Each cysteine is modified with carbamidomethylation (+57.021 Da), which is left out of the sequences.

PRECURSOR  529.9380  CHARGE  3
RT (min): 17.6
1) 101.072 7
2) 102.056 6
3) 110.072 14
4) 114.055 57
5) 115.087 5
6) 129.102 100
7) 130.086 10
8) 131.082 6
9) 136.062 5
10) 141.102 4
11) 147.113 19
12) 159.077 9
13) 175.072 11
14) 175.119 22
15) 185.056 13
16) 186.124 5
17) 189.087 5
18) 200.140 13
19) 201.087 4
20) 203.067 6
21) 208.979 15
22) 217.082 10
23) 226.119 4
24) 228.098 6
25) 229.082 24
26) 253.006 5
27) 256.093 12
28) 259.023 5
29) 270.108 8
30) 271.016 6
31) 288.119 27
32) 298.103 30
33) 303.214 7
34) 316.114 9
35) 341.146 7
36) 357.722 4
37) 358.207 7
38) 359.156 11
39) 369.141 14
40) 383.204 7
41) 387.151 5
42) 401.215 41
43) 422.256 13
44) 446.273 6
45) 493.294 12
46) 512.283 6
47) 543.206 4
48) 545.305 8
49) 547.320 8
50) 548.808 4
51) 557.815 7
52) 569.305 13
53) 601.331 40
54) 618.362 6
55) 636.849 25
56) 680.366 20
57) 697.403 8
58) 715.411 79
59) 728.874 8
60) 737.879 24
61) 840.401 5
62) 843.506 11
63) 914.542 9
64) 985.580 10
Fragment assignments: y1 +K (147.113); y5 (446.273); y6 +T (547.320); y7 +A (618.362); y8 +P (715.411); y8++ (358.207); y9 +K (843.506); y9++ (422.256); y10 +A (914.542); y11 +A (985.580); y11++ (493.294); y12++ +E (557.815); y13++ +S (601.331); y14++ +A (636.849); y15++ +S (680.366); y16++ +D (737.879); b1 +[Acetyl]-A (114.055); b2 +D (229.082); b3 +S (316.114); b4 +A (387.151); y1-H2O (129.102); y1-NH3 (130.086); y8-H2O (697.403); y12-H2O++ (548.808); y16-H2O++ (728.874); b3-H2O (298.103); b4-H2O (369.141); a2 (201.087); a3 (288.119); a4 (359.156); int(SA-CO) (131.082); int(SA) (159.077); int(DS-CO) (175.072); int(DS-H2O) (185.056); int(GK) (186.124); int(SE-CO) (189.087); int(AK) (200.140); int(DS) (203.067); int(SE) (217.082); imm E (102.056)
Candidates, best first:
1) [Acetyl]-ADSASEAAKPATGGGKK (very strong, 99%)
Calculated monoisotopic mass: 1586.7900 Da; Precursor error: +1.4 ppm; Backbone bonds with an ion: 13 of 16; Stretches of unproven order: G13-K16

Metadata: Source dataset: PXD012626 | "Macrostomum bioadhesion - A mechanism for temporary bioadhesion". The sample comes from Macrostomum lignano. Sample conditions: strain: DV1. The peptides come from proteins digested with trypsin. Instrument = Q Exactive; fragmentation = HCD.